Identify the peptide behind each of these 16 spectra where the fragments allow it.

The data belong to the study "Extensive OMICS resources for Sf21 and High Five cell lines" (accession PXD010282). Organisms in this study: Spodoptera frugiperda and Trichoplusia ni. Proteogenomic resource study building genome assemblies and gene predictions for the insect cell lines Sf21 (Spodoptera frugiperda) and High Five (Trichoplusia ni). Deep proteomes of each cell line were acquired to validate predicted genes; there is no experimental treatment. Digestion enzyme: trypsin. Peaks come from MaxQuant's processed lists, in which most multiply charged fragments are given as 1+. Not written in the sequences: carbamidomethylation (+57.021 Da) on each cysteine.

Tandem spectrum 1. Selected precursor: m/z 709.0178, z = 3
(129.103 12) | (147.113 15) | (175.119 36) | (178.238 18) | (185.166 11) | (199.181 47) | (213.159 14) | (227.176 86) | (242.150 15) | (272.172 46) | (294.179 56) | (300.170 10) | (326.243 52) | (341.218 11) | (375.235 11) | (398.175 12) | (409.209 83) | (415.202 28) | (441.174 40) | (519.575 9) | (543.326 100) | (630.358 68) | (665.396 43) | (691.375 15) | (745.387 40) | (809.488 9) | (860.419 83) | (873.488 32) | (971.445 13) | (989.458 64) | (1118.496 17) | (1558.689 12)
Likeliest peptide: IIVIQPNNDEEDDSPATVR [99%]
Assignments:
  175.119 y(1)
  375.235 y(3)
  543.326 y(5)
  630.358 y(6)
  745.387 y(7)
  860.419 y(8)
  989.458 y(9)
  1118.496 y(10)
  227.176 b(2)
  326.243 b(3)
  971.445 y(9)-H2O
  199.181 a(2)
  185.166 internal-IV-CO
  213.159 internal-IV
  242.150 internal-IQ
  341.218 internal-VIQ
  441.174 internal-PNND

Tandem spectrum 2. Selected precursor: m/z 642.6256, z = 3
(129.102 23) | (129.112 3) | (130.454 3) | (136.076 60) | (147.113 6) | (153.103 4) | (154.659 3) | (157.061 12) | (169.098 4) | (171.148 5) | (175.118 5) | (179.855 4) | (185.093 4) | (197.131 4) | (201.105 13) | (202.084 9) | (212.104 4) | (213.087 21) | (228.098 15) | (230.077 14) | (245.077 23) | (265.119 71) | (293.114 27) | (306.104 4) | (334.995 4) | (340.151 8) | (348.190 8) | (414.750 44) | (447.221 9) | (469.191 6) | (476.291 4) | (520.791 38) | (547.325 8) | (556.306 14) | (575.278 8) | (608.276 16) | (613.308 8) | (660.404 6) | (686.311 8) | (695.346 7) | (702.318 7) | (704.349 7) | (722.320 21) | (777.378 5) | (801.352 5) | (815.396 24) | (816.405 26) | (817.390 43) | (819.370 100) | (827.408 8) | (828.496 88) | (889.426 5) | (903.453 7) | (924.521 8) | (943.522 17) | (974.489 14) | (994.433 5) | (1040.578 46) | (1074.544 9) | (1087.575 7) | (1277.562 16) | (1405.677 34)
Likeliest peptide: YEPMKTEDLPNMENSK [99%]
Assignments:
  147.113 y(1)
  348.190 y(3)
  608.276 y(5)
  722.320 y(6)
  819.370 y(7)
  1277.562 y(11)
  1405.677 y(12)
  817.390 y(14) 2+
  293.114 b(2)
  994.433 b(8)
  129.102 y(1)-H2O
  801.352 y(7)-H2O
  265.119 a(2)
  702.318 internal-PMKTED
  136.076 immonium Y

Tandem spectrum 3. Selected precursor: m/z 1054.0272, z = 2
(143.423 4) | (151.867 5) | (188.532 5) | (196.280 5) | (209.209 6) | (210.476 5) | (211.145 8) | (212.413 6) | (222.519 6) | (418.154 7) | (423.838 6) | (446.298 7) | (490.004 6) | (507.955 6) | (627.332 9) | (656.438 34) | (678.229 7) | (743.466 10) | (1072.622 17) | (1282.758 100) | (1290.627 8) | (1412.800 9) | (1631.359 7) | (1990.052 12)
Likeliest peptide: SSSSSEMEPITEVSPILVSK [90%]
Assignments:
  446.298 y(4)
  656.438 y(6)
  743.466 y(7)
  1072.622 y(10)
  1282.758 y(12)
  418.154 b(5)-H2O
  678.229 b(7)-H2O
  211.145 internal-PI
  627.332 internal-PITEVS

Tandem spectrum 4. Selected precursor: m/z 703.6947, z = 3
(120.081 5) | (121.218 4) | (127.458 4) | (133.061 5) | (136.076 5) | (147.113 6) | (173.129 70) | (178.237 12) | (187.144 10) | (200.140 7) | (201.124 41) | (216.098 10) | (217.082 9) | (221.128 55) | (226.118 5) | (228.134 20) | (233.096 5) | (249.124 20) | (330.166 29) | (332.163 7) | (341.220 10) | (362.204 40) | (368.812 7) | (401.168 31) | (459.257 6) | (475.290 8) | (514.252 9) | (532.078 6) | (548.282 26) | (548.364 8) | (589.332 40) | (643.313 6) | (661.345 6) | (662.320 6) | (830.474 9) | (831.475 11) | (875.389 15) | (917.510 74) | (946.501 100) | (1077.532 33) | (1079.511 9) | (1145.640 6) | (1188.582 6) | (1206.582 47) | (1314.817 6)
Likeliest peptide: TFTIDTPTSDISQINLNTK [90%]
Assignments:
  147.113 y(1)
  362.204 y(3)
  475.290 y(4)
  589.332 y(5)
  830.474 y(7)
  917.510 y(8)
  459.257 y(8) 2+
  249.124 b(2)
  332.163 b(3)-H2O
  221.128 a(2)
  330.166 internal-TID
  341.220 internal-INL
  401.168 internal-PTSD
  514.252 internal-PTSDI
  120.081 immonium F

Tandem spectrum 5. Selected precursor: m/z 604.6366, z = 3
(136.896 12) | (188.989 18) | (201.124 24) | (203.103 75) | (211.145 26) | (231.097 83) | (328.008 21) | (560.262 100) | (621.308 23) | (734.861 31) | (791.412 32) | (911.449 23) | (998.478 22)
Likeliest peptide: TEIDLSEITHLPACGR [90%]
Assignments:
  560.262 y(5)
  911.449 y(8)
  734.861 y(13) 2+
  791.412 y(14) 2+
  231.097 b(2)
  203.103 a(2)
  201.124 internal-LS
  211.145 internal-LP

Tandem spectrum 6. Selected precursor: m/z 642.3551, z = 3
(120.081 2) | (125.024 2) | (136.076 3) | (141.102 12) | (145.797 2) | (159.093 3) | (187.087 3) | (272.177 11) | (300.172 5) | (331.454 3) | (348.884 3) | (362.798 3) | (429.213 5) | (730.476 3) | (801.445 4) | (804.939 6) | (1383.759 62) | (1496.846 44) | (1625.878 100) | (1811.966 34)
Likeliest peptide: IWELPTERVDEAIVVR [90%]
Assignments:
  801.445 y(7)
  1383.759 y(12)
  1496.846 y(13)
  1625.878 y(14)
  1811.966 y(15)
  300.172 b(2)
  429.213 b(3)
  804.939 y(14)-NH3 2+
  272.177 a(2)
  159.093 immonium W

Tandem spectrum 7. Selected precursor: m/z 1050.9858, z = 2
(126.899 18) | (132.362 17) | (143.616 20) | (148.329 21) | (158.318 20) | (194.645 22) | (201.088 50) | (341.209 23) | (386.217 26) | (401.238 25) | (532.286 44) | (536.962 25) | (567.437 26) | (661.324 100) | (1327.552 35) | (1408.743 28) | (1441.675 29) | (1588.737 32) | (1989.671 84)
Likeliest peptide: EALAEFLDSTADCLESTTK [60%]; alternatively none of these [40%]
Assignments:
  1327.552 y(12)
  201.088 b(2)
  661.324 b(6)

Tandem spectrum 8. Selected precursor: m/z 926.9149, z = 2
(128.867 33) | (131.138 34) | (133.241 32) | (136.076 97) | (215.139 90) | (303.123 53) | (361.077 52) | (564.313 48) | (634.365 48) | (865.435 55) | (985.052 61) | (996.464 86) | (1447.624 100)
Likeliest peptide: EIYSSNYMWDLFER [90%]
Assignments:
  564.313 y(4)
  865.435 y(6)
  996.464 y(7)
  1447.624 y(11)
  215.139 a(2)
  136.076 immonium Y

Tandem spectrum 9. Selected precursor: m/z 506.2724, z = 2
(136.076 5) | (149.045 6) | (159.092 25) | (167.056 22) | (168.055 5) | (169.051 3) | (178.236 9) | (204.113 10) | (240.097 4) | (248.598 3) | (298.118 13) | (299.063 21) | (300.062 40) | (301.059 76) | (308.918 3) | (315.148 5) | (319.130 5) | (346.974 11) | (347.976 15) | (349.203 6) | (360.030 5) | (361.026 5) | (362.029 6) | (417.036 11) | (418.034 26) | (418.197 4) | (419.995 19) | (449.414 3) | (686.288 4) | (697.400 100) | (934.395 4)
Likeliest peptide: WQPAERPK [55%]; alternatively none of these [45%]
Assignments:
  697.400 y(6)
  349.203 y(6) 2+
  315.148 b(2)
  298.118 b(2)-NH3
  159.092 immonium W

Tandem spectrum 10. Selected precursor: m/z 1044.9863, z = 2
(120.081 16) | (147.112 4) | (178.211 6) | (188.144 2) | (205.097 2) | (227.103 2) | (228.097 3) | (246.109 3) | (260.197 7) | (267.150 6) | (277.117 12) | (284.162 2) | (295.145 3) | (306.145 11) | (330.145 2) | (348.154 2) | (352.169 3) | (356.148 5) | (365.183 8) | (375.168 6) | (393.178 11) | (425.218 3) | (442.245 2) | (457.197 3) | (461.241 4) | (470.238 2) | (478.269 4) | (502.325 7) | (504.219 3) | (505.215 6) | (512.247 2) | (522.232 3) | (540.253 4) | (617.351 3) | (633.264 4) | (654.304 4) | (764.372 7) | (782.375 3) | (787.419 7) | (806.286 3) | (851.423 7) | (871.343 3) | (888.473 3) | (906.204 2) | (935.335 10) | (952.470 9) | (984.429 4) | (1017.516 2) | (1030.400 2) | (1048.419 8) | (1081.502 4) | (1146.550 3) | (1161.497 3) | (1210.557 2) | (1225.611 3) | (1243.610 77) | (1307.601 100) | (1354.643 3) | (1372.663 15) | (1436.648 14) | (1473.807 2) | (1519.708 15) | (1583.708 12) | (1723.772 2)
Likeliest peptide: ISTGFFEPEETSM(ox)DEILK [99%]
Assignments:
  147.112 y(1)
  260.197 y(2)
  502.325 y(4)
  617.351 y(5)
  764.372 y(6)
  851.423 y(7)
  952.470 y(8)
  1081.502 y(9)
  1210.557 y(10)
  1307.601 y(11)
  654.304 y(11) 2+
  1436.648 y(12)
  1583.708 y(13)
  782.375 b(7)
  787.419 y(7)-CH4SO
  888.473 y(8)-CH4SO
  1017.516 y(9)-CH4SO
  1146.550 y(10)-CH4SO
  1243.610 y(11)-CH4SO
  1519.708 y(13)-CH4SO
  284.162 b(3)-H2O
  205.097 internal-GF
  227.103 internal-EP
  228.097 internal-STG-H2O
  246.109 internal-STG
  267.150 internal-FF-CO
  277.117 internal-FE
  295.145 internal-FF
  306.145 internal-TGF
  352.169 internal-GFF
  356.148 internal-EPE
  393.178 internal-STGF
  120.081 immonium F

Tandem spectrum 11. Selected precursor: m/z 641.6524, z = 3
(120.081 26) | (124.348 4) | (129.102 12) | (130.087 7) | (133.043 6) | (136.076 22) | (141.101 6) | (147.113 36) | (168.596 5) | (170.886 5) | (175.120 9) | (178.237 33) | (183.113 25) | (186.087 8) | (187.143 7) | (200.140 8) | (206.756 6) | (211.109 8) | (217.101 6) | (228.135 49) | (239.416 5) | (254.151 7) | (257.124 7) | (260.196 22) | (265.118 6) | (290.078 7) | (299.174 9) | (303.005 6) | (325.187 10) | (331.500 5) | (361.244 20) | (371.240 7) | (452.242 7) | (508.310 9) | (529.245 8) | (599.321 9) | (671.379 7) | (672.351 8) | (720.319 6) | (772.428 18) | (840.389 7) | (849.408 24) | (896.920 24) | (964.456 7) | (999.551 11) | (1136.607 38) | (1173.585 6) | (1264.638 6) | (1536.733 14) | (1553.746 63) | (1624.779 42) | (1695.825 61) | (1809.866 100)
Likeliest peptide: INAACEQHNITYFTLK [99%]
Assignments:
  147.113 y(1)
  260.196 y(2)
  361.244 y(3)
  508.310 y(4)
  671.379 y(5)
  772.428 y(6)
  999.551 y(8)
  1136.607 y(9)
  1553.746 y(12)
  1624.779 y(13)
  1695.825 y(14)
  1809.866 y(15)
  228.135 b(2)
  299.174 b(3)
  129.102 y(1)-H2O
  130.087 y(1)-NH3
  1536.733 y(12)-NH3
  896.920 y(15)-NH3 2+
  211.109 b(2)-NH3
  200.140 a(2)
  186.087 internal-NA
  257.124 internal-NAA
  265.118 internal-TY
  120.081 immonium F
  133.043 immonium C(cam)
  136.076 immonium Y

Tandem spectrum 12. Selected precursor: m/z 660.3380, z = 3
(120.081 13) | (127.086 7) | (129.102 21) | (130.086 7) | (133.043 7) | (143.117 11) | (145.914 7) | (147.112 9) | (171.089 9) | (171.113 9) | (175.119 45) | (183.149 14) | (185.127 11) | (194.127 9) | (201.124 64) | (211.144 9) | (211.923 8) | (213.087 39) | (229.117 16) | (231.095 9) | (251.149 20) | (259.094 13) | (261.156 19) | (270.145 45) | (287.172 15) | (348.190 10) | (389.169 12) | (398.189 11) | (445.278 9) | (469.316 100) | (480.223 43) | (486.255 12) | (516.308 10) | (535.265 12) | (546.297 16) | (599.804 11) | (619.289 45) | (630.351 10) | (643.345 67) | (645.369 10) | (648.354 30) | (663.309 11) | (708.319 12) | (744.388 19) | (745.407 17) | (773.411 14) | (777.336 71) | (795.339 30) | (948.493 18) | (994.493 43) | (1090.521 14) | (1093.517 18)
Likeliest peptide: HINDPMSIANLQEAALNK [99%]
Assignments:
  147.112 y(1)
  261.156 y(2)
  445.278 y(4)
  516.308 y(5)
  645.369 y(6)
  773.411 y(7)
  251.149 b(2)
  480.223 b(4)
  708.319 b(6)
  795.339 b(7)
  1093.517 b(10)
  129.102 y(1)-H2O
  130.086 y(1)-NH3
  777.336 b(7)-H2O
  389.169 b(7)-H2O 2+

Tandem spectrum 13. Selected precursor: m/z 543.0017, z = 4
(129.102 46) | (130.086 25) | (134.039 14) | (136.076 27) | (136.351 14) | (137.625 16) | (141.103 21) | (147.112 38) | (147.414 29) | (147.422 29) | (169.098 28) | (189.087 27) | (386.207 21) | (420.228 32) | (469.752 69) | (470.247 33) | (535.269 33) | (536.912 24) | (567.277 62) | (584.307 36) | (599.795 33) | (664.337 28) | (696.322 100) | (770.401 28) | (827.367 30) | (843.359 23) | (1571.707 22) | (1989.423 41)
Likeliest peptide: KTDKEPAPAMEQM(ox)EEQYK [85%]; alternatively none of these [15%]
Assignments:
  147.112 y(1)
  567.277 y(4)
  696.322 y(5)
  843.359 y(6)
  770.401 b(7)
  469.752 b(9) 2+
  535.269 b(10) 2+
  599.795 b(11) 2+
  129.102 y(1)-H2O
  130.086 y(1)-NH3
  420.228 y(3)-H2O
  584.307 b(5)-H2O
  141.103 internal-PA-CO
  169.098 internal-PA
  136.076 immonium Y

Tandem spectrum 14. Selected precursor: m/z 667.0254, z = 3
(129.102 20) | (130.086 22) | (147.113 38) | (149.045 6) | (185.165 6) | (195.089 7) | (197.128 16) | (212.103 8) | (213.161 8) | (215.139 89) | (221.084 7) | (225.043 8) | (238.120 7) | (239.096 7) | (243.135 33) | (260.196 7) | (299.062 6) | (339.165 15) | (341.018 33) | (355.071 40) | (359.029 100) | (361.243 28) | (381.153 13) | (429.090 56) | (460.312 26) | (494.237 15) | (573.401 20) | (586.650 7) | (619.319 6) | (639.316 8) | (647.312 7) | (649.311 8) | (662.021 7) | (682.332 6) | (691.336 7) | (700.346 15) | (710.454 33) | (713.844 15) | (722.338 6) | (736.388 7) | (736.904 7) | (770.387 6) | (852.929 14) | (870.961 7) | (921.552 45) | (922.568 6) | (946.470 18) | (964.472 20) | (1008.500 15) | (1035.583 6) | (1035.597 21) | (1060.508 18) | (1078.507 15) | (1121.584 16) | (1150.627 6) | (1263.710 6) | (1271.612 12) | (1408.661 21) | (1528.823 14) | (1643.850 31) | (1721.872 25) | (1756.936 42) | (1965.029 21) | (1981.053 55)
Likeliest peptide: ELLDGHALDNPNHIVTLK [99%]
Assignments:
  147.113 y(1)
  260.196 y(2)
  361.243 y(3)
  460.312 y(4)
  573.401 y(5)
  710.454 y(6)
  921.552 y(8)
  1035.597 y(9)
  1150.627 y(10)
  1263.710 y(11)
  1528.823 y(14)
  1643.850 y(15)
  1756.936 y(16)
  243.135 b(2)
  964.472 b(9)
  1078.507 b(10)
  713.844 b(13) 2+
  770.387 b(14) 2+
  129.102 y(1)-H2O
  130.086 y(1)-NH3
  647.312 b(6)-H2O
  946.470 b(9)-H2O
  1060.508 b(10)-H2O
  1271.612 b(12)-H2O
  1408.661 b(13)-H2O
  1721.872 b(16)-H2O
  215.139 a(2)
  185.165 internal-IV-CO
  195.089 internal-GH
  212.103 internal-NP
  213.161 internal-IV
  381.153 internal-DGHA

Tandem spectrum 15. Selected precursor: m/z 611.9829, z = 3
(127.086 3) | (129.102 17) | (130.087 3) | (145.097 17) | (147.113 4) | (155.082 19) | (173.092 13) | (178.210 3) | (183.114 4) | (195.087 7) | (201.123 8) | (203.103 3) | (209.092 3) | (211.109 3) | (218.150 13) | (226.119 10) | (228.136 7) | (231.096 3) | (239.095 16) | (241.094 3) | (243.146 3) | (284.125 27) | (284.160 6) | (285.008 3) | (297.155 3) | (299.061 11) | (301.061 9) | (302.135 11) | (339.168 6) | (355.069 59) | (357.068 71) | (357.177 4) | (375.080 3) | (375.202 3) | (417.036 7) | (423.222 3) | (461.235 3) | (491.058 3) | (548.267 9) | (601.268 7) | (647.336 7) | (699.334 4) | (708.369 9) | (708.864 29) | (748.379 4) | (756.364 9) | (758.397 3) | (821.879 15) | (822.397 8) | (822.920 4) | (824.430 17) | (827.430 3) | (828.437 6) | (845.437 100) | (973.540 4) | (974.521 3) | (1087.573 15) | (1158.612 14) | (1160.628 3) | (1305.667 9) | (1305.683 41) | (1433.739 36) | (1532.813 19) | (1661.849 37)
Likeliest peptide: ATEVQFANKPTVSNEAK [99%]
Assignments:
  147.113 y(1)
  218.150 y(2)
  461.235 y(4)
  548.267 y(5)
  647.336 y(6)
  748.379 y(7)
  845.437 y(8)
  423.222 y(8) 2+
  973.540 y(9)
  1087.573 y(10)
  1158.612 y(11)
  1305.683 y(12)
  1433.739 y(13)
  1532.813 y(14)
  1661.849 y(15)
  173.092 b(2)
  302.135 b(3)
  129.102 y(1)-H2O
  130.087 y(1)-NH3
  201.123 y(2)-NH3
  827.430 y(8)-H2O
  708.369 y(13)-H2O 2+
  708.864 y(13)-NH3 2+
  758.397 y(14)-NH3 2+
  822.920 y(15)-NH3 2+
  155.082 b(2)-H2O
  284.125 b(3)-H2O
  145.097 a(2)
  203.103 internal-TE-CO
  228.136 internal-VQ
  231.096 internal-TE
  243.146 internal-NK
  339.168 internal-EVQ-H2O
  357.177 internal-EVQ
  375.202 internal-VQF

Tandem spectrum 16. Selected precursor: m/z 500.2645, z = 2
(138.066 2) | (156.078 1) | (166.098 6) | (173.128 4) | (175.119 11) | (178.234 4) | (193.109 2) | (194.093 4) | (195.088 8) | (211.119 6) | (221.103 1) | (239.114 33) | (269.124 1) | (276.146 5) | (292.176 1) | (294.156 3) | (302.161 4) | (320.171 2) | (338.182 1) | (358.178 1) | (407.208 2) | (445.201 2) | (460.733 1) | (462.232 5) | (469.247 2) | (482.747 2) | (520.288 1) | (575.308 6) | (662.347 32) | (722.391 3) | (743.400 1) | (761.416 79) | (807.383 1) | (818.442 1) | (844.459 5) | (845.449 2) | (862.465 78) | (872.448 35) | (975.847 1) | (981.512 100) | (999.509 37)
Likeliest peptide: HTVSISAER [99%]
Assignments:
  175.119 y(1)
  462.232 y(4)
  662.347 y(6)
  761.416 y(7)
  862.465 y(8)
  239.114 b(2)
  338.182 b(3)
  445.201 y(4)-NH3
  743.400 y(7)-H2O
  844.459 y(8)-H2O
  221.103 b(2)-H2O
  320.171 b(3)-H2O
  407.208 b(4)-H2O
  520.288 b(5)-H2O
  211.119 a(2)